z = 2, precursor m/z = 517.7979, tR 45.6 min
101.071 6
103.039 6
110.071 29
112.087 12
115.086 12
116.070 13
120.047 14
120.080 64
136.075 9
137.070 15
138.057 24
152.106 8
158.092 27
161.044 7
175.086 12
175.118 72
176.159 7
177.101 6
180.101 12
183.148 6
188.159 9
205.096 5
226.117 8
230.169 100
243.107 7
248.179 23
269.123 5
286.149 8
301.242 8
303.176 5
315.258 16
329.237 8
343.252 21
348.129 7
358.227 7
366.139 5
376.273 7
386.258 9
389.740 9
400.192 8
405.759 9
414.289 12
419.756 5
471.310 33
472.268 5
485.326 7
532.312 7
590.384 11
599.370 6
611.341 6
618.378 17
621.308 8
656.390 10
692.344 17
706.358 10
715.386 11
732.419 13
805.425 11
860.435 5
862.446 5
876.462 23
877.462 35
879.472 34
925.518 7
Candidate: (+229.16)-LAGFNQR (high)
Mods: a TMT 6/10/11-plex tag on the N-terminus; Formula: C43[13C]4H76N13[15N]O12; Matched intensity: 48%; Cleavages seen: 6 of 6; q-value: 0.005; Species: Mus musculus; Residues whose order the peaks leave open: none
Explained peaks: 175.118 [y1 +R], 303.176 [y2 +Q], 621.308 [y5 +GFN], 692.344 [y6 +A], 343.252 [b1 +(+229.16)-L], 414.289 [b2 +A], 471.310 [b3 +G], 618.378 [b4 +F], 732.419 [b5 +N], 158.092 [y1-NH3], 286.149 [y2-NH3], 400.192 [y3-NH3], 315.258 [a1], 590.384 [a4], 101.071 [imm(Q)], 112.087 [imm(R-NH3)], 120.080 [imm(F)], 230.169 [whole tag]

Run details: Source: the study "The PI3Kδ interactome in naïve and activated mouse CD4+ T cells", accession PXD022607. Sample from Mus musculus. Recorded for this sample: material: CD4+ T cell blasts; extract: streptavidin affinity purification; mixed: p110δ-AviTag vs control pull-down, unstimulated vs TCR-stimulated. Protein cleavage by trypsin. MS/MS on Q Exactive Plus, fragmentation by HCD.